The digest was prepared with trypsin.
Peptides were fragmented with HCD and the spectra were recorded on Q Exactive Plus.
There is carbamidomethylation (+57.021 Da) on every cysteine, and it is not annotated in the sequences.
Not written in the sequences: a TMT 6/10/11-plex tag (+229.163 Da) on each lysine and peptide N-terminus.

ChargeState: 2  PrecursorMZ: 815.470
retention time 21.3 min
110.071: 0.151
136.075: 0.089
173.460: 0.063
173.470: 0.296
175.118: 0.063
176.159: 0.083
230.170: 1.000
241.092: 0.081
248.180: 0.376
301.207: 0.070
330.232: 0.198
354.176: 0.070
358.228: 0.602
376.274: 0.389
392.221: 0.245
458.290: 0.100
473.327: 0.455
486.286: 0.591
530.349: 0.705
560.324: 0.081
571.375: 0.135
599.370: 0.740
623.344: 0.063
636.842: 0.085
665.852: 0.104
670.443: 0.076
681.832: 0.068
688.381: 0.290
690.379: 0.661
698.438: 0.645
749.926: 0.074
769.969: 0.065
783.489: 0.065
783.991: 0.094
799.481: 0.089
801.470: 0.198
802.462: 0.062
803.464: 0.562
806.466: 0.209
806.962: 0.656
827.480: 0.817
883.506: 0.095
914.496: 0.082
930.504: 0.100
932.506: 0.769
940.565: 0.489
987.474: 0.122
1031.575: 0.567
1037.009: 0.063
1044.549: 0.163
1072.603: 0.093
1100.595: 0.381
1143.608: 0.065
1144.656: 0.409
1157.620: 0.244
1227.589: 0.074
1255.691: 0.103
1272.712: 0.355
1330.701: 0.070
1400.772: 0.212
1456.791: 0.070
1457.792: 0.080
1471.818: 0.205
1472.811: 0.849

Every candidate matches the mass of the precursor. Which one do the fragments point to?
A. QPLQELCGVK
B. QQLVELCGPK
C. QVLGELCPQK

Which one? B, QQLVELCGPK. Ion matches (b and y): 3 for A, 17 for B and 3 for C.

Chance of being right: 99%
Annotation: 230.17 (tag ion), 330.23 (a1), 358.23 (b1), 376.27 (y1), 458.29 (a2), 473.33 (y2), 486.29 (b2), 530.35 (y3), 571.38 (a3), 599.37 (b3), 670.44 (a4), 690.38 (y4), 698.44 (b4), 799.48 (a5), 803.46 (y5), 806.47 (parent-H2O^2), 806.96 (parent-NH3^2), 827.48 (b5), 914.50 (y6-H2O), 932.51 (y6), 940.57 (b6), 1031.58 (y7), 1072.60 (a7), 1100.60 (b7), 1144.66 (y8), 1157.62 (b8), 1255.69 (y9-NH3), 1272.71 (y9)